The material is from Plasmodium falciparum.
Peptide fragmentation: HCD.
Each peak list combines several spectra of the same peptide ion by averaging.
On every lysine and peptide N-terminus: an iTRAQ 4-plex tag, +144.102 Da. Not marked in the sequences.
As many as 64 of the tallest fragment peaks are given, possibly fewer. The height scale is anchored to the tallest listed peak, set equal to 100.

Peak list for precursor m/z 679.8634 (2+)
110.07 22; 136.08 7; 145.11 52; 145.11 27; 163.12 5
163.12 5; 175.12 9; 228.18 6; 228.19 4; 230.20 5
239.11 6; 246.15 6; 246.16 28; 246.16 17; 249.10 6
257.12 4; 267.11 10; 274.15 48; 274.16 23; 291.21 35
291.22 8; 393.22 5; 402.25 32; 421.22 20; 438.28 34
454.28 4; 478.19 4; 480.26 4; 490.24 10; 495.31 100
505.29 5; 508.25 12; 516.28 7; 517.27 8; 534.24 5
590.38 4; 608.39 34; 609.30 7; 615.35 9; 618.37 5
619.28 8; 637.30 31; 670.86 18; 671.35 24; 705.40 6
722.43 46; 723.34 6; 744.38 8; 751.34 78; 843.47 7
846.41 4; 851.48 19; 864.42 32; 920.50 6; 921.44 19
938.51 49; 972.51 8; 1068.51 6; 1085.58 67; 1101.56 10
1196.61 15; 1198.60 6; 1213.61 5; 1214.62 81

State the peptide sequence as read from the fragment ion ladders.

The precursor m/z of 679.8634 at charge 2+ translates to a neutral mass of 1357.712 Da.

The y series is read from the C-terminus and starts from water plus a proton (19.018):
y1 291.21: +272.19 = K(+144.10)
y2 438.28: +147.07 = F
y3 495.31: +57.03 = G
y4 608.39: +113.08 = L/I
y5 722.43: +114.04 = N
y6 851.48: +129.05 = E
y7 938.51: +87.03 = S
y8 1085.58: +147.07 = F
Subtract the last y ion from the whole peptide (MH+): 273.14 = E with the terminal +144.10

b ions: N-terminus first, starting mass one proton (1.007):
b1 274.15: +273.14 = E with the terminal +144.10
b2 421.22: +147.07 = F
b3 508.25: +87.03 = S
b4 637.30: +129.05 = E
b5 751.34: +114.04 = N
b6 864.42: +113.08 = L/I
b7 921.44: +57.02 = G
b8 1068.51: +147.07 = F
From the last b ion to the whole peptide (MH+, less water): 272.20 = K(+144.10)

EFSENIGFK matches; calculated mass 1357.712 Da. These steps cannot tell L from I.

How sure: almost certain
Fragment ions:
whole tag: 145.11
a1+: 246.16
b1+: 274.15
y1+: 291.21
a2+: 393.22
b2+: 421.22
y2+: 438.28
int FSEN: 478.19
a3+: 480.26
b3-H2O+: 490.24
y3+: 495.31
b3+: 508.25
y4-H2O+: 590.38
y4+: 608.39
a4+: 609.30
b4-H2O+: 619.28
b4+: 637.30
precursor-H2O++: 670.86
precursor-NH3++: 671.35
y5-NH3+: 705.40
y5+: 722.43
a5+: 723.34
b5+: 751.34
b6-H2O+: 846.41
y6+: 851.48
b6+: 864.42
y7-H2O+: 920.50
b7+: 921.44
y7+: 938.51
b8+: 1068.51
y8+: 1085.58